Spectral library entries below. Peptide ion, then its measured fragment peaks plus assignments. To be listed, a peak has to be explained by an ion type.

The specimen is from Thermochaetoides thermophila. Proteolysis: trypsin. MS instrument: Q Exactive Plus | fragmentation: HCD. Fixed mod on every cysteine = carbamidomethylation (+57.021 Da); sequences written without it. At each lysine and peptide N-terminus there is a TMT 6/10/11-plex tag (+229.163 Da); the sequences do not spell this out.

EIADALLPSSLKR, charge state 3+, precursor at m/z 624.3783
175.1185 | 320 y1+
230.1695 | 953 tag ion
359.2116 | 215 b1+
450.2785 | 142 y6-NH3++
458.7914 | 308 y6++
607.3944 | 256 y9++
658.3600 | 591 b4+
700.4263 | 135 y11++
700.9270 | 154 y11++ iso1
729.3963 | 696 b5+
756.9664 | 164 y12++
757.4694 | 188 y12++ iso1
842.4812 | 726 b6+
899.5496 | 369 y6-NH3+
916.5762 | 999 y6+
955.5686 | 203 b7+
How sure: fairly confident